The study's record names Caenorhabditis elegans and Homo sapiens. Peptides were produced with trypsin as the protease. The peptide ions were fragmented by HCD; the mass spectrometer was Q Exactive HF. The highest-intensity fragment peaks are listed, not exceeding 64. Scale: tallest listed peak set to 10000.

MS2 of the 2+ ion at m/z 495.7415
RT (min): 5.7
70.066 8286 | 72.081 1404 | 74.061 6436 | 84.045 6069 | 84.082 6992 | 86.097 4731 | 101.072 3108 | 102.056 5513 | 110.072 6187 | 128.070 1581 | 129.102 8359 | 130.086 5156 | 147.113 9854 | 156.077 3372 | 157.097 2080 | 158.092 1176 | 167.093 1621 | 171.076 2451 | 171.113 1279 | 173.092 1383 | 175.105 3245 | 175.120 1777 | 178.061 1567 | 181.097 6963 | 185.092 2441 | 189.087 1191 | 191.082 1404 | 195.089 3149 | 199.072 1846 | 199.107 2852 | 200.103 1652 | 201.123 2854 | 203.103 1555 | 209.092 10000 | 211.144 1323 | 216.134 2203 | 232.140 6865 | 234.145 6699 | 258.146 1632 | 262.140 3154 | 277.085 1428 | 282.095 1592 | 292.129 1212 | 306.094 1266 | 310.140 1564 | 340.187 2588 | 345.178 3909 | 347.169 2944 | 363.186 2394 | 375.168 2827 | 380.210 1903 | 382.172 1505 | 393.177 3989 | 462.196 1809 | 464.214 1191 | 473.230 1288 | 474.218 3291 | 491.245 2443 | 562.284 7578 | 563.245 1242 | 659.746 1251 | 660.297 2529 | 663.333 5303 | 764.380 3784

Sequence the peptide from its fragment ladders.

Converting the precursor at m/z 495.7415 (2+) to neutral mass gives 989.468 Da.

y series (read from the C-terminus; start 19.018, water plus a proton):
y1 147.113: +128.095 = K
y2 234.145: +87.032 = S
y3 363.186: +129.041 = E
y4 491.245: +128.059 = Q
y5 562.284: +71.039 = A
y6 663.333: +101.049 = T
y7 764.380: +101.047 = T
Remaining mass between the last y ion and MH+: 226.10 = a gap (could be E + P, in either order)

Partial sequence: {226.10}TTAQESK.

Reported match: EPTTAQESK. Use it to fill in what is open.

226.10: EP, 226.095 by calculation
Total: 989.467 Da calculated, 989.468 Da from the precursor.

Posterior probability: 99%
Marked peaks: {"y1 +K": 147.113, "y2 +S": 234.145, "y3 +E": 363.186, "y4 +Q": 491.245, "y5 +A": 562.284, "y6 +T": 663.333, "y7 +T": 764.380, "y1-H2O": 129.102, "y1-NH3": 130.086, "y2-H2O": 216.134, "y3-H2O": 345.178, "y4-NH3": 474.218, "b2-H2O": 209.092, "b3-H2O": 310.140, "a1": 102.056, "a2": 199.107, "immonium P": 70.066, "immonium T": 74.061, "immonium E-H2O": 84.045, "immonium K-NH3": 84.082, "immonium Q": 101.072}